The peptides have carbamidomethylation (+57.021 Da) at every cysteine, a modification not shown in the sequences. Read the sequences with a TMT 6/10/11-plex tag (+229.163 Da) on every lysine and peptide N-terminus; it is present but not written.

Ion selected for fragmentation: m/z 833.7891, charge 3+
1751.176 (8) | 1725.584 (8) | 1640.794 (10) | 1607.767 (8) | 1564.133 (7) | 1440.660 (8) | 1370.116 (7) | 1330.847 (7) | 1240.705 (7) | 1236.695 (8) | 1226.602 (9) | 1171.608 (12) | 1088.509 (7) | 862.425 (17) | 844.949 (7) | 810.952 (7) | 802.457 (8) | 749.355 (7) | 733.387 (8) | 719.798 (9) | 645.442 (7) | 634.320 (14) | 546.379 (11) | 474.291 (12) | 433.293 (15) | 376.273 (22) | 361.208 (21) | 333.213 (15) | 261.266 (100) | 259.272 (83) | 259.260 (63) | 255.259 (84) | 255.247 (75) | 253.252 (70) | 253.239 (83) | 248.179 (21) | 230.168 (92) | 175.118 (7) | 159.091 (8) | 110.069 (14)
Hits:
- MLCVEHSGVRPDMLVLGK [0.99]
Modified residues: only the fixed ones | Theoretical neutral mass: 2498.3577 Da | Precursor error: -4.9 ppm | Bonds covered: 9 of 17 | Neutral mass: 2498.345 Da | Residues the ladder does not order: H6-L14
Annotated peaks: {"110.069": "imm(H)", "230.168": "cleaved tag", "333.213": "a1", "361.208": "b1", "376.273": "y1", "433.293": "y2", "474.291": "b2", "546.379": "y3", "634.320": "b3", "645.442": "y4", "733.387": "b4", "810.952": "y13-17(2+)", "862.425": "b5", "1240.705": "y9-17"}

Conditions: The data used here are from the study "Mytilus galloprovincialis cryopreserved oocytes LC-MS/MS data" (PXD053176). Species sampled: Mytilus galloprovincialis. Sample details: material: oocytes; multiplexed conditions: seawater control, DMSO 1.5 M, ethylene glycol 1.5 M, each cryoprotectant with flash freezing or monitored slow freezing; fraction: 7. The peptides come from proteins digested with trypsin. Analysis was carried out on LTQ Orbitrap Elite.